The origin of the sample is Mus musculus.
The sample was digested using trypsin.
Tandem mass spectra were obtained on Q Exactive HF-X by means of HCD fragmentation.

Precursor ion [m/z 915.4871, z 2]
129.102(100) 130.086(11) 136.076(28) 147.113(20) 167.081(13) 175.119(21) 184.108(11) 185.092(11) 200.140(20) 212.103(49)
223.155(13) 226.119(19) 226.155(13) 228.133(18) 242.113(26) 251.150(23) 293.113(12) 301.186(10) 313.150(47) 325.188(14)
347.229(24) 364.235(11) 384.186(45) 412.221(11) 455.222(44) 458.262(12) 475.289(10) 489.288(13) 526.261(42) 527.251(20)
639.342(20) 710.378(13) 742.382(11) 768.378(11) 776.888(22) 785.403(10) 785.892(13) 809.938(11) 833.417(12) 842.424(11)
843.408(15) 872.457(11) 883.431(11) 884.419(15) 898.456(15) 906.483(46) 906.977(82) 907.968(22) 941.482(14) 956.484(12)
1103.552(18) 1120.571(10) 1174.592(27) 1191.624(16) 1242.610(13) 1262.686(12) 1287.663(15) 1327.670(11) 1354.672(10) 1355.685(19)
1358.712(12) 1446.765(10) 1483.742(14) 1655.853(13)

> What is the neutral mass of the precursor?
Result 1828.960 Da; calc: (m/z − 1.00728) × 2.

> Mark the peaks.
175.119 -> y1, 489.288 -> y4, 1120.571 -> y9, 1191.624 -> y10, 1446.765 -> y13, 185.092 -> b2, 242.113 -> b3, 313.150 -> b4, 384.186 -> b5, 455.222 -> b6, 526.261 -> b7, 639.342 -> b8, 710.378 -> b9, 1655.853 -> b17, 842.424 -> y7-H2O, 843.408 -> y7-NH3, 956.484 -> y8-NH3, 1103.552 -> y9-NH3, 1174.592 -> y10-NH3, 1287.663 -> y11-NH3, 1358.712 -> y12-NH3, 167.081 -> b2-H2O, 906.483 -> prec-H2O(2+), 906.977 -> prec-NH3(2+), 200.140 -> int(LN-CO), 228.133 -> int(LN)

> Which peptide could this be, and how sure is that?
{"(+42.01)-AAGAAAALAFLNQESRAR": 0.99}

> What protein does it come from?
Nucleoplasmin-3 (Npm3, Q9CPP0), residues 2 to 19.

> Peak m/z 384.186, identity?
m/z 384.186 is identified as b5, representing the first 5 residues (AAGAA), charge 1+.